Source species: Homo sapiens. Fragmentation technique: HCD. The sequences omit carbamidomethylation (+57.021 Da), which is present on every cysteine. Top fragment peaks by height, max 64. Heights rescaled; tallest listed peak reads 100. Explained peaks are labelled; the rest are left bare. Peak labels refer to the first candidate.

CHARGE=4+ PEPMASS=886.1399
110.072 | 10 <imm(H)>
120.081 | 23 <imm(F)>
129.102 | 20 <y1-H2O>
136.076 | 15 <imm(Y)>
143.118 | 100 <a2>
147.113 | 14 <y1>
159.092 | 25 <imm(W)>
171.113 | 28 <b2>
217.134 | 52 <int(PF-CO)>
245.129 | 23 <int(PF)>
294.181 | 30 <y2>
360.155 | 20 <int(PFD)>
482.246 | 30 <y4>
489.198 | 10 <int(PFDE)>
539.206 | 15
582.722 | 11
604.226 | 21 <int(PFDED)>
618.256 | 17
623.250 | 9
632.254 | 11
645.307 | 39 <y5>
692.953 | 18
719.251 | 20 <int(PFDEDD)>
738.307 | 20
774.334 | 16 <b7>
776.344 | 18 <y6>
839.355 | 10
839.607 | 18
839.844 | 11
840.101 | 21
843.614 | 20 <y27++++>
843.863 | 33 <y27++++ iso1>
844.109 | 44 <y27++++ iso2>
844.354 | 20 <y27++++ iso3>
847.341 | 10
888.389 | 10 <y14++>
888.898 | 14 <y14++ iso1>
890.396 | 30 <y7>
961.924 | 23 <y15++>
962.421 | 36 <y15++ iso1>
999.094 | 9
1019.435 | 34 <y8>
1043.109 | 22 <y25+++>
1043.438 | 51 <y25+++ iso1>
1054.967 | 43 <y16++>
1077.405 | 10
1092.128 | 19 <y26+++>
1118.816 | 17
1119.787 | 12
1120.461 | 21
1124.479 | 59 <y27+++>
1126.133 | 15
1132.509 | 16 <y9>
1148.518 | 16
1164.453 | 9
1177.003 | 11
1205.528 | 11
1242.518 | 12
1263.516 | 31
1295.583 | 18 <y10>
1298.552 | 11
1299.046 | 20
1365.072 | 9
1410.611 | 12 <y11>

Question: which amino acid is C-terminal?
It is lysine (K).

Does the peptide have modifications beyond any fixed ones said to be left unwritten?
None.

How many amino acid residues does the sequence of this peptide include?
The peptide has 29 residues.

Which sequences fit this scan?
AVPFDEDDKDDSVWFLDHDYLENMYGMFK, confident, 99%